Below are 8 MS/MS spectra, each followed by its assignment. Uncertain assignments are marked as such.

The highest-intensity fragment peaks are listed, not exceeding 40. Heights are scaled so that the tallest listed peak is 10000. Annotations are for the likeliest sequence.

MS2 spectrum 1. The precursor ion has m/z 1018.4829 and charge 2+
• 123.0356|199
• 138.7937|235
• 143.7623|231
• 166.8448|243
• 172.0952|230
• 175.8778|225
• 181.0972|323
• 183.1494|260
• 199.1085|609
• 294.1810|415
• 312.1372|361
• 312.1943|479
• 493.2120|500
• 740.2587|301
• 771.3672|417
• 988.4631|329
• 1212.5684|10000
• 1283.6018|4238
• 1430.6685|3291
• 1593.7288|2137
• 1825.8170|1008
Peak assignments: 181.10 = int(PT-H2O) | 183.15 = a2 | 199.11 = int(PT) | 294.18 = b3-H2O | 312.19 = b3 | 493.21 = int(PTMY) | 1212.57 = y10 | 1283.60 = y11 | 1430.67 = y12 | 1593.73 = y13 | 1825.82 = y15
Best candidate: IPTMYFAPQSEYFANTR (90%)

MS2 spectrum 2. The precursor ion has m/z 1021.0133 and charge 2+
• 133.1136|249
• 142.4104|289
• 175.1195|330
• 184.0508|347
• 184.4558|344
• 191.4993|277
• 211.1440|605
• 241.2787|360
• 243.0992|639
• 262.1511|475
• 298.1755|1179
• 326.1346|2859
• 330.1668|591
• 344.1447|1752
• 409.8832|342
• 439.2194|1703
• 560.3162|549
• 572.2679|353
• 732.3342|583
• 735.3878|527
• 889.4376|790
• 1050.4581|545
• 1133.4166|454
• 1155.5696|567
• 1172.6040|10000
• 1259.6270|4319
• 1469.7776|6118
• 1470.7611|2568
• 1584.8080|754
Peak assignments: 175.12 = y1 | 211.14 = int(PL) | 243.10 = b2 | 262.15 = y2 | 298.18 = int(PLS) | 326.13 = b3-H2O | 330.17 = int(TLD) | 344.14 = b3 | 439.22 = b4-H2O | 560.32 = y5 | 735.39 = y14++ | 889.44 = y8 | 1155.57 = y11-NH3 | 1172.60 = y11 | 1259.63 = y12 | 1469.78 = y14 | 1584.81 = y15
Best candidate: (+42.01)-AETLDPLSPSVNSQANISR (99%)

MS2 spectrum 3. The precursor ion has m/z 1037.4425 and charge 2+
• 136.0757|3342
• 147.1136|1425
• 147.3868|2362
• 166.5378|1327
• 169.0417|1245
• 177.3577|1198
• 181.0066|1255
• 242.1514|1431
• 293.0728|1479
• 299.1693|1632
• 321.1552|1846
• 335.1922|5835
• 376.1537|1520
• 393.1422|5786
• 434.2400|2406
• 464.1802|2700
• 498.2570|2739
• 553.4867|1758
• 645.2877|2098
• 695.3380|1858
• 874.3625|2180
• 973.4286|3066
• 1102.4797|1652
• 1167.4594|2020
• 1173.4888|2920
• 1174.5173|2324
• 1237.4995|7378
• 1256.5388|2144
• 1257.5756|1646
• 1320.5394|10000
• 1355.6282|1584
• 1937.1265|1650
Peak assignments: 136.08 = Y immonium | 147.11 = y1 | 242.15 = b3 | 299.17 = b4 | 335.19 = y3 | 376.15 = int(DLM(+15.99)) | 393.14 = int(YDN) | 498.26 = y4 | 645.29 = y5 | 695.34 = y6-CH4SO | 874.36 = y7 | 973.43 = y8-CH4SO | 1237.50 = y10 | 1320.54 = y11-CH4SO
Best candidate: LAGGYDLM(+15.99)AEYDNM(+15.99)YSTK (90%)

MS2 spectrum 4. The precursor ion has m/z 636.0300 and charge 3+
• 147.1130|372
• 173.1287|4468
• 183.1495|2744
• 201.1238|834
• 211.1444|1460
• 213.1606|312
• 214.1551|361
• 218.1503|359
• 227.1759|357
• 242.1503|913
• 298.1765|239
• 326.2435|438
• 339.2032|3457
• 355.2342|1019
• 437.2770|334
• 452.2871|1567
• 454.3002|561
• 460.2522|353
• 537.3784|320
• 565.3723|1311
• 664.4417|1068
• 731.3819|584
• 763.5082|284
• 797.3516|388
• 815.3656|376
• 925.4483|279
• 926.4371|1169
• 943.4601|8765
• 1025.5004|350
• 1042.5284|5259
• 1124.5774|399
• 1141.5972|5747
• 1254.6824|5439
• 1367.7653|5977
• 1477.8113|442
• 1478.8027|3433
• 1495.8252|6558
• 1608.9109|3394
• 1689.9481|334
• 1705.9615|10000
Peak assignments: 147.11 = y1 | 173.13 = a2 | 183.15 = int(LP-CO) | 201.12 = b2 | 211.14 = int(LP) | 213.16 = int(LV) | 214.16 = int(LQ-CO) | 218.15 = y2 | 227.18 = int(LL) | 242.15 = int(LQ) | 298.18 = b3 | 326.24 = int(LLV) | 339.20 = int(PLQ) | 355.23 = int(LQL) | 452.29 = int(LPLQ) | 454.30 = int(QLLV) | 460.25 = y4 | 565.37 = int(PLQLL) | 664.44 = int(PLQLLV) | 731.38 = y6 | 925.45 = y8-H2O | 926.44 = y8-NH3 | 943.46 = y8 | 1025.50 = y9-NH3 | 1042.53 = y9 | 1124.58 = y10-NH3 | 1141.60 = y10 | 1254.68 = y11 | 1367.77 = y12 | 1477.81 = y13-H2O | 1478.80 = y13-NH3 | 1495.83 = y13 | 1608.91 = y14 | 1705.96 = y15
Best candidate: SLPLQLLVVPDRDNQAK (99%)

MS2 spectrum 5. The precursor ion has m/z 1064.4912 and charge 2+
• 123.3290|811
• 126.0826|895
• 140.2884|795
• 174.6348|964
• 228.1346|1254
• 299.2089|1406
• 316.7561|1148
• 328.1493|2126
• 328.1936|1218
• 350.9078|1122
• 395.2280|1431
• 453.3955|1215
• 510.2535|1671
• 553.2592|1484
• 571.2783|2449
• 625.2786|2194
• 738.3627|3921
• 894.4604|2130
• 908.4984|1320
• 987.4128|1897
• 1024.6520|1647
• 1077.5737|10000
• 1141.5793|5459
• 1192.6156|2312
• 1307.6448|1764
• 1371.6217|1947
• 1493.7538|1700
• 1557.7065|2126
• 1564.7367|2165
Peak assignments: 328.15 = int(PTE) | 553.26 = b6-H2O | 571.28 = b6 | 987.41 = b9 | 1077.57 = y10-CH4SO | 1141.58 = y10 | 1192.62 = y11-CH4SO | 1371.62 = y12 | 1557.71 = y13
Best candidate: TPTEAAWDDPTSNIM(+15.99)VAHR (60%); alternatively anything else (40%)

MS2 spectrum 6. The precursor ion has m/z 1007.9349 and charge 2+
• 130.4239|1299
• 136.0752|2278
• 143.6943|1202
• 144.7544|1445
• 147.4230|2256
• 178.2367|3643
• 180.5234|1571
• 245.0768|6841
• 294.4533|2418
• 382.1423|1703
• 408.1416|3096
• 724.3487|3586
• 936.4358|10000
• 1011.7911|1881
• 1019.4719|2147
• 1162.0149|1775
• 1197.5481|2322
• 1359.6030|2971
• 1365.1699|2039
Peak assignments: 136.08 = Y immonium | 245.08 = b2 | 408.14 = b3 | 724.35 = y6 | 936.44 = y8 | 1019.47 = y9-CH4SO | 1359.60 = y11
Best candidate: DEYFTYLM(+15.99)PDGELYDK (90%)

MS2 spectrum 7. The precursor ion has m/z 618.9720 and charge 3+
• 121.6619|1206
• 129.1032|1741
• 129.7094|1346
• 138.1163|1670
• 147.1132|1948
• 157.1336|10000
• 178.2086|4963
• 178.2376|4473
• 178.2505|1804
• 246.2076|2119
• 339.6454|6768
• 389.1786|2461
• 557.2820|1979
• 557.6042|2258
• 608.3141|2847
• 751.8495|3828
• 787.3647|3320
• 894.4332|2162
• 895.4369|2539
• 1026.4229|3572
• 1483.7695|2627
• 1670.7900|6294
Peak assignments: 129.10 = y1-H2O | 147.11 = y1 | 157.13 = a2 | 608.31 = y6 | 751.85 = y15++ | 787.36 = y16++ | 894.43 = y9 | 1670.79 = y17
Best candidate: ALPAAEGHDVTNASGVSMK (90%)

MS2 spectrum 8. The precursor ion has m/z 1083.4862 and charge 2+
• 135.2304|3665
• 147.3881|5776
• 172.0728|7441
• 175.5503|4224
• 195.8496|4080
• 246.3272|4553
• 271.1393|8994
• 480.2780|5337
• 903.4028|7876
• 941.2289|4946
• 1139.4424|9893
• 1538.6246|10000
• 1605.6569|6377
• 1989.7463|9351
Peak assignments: 172.07 = b2 | 271.14 = b3 | 480.28 = b5-NH3 | 903.40 = y9-CH4SO | 1139.44 = y11 | 1538.62 = y15 | 1605.66 = y16-CH4SO
Best candidate: GNVLLMGDNIGDAGMAEGM(+15.99)ER (35%); alternatively GNVLLMGDNIGDAGM(+15.99)AEGMER (25%); alternatively anything else (40%)
Localization is not certain.

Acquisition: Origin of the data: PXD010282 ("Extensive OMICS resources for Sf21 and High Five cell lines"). Species listed for the study: Spodoptera frugiperda and Trichoplusia ni. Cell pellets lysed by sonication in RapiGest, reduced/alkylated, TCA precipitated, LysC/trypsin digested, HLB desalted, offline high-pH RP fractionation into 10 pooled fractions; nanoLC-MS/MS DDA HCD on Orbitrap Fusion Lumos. The proteins had been digested by trypsin. The peak lists were processed by MaxQuant, which moves fragments of known charge to their 1+ m/z.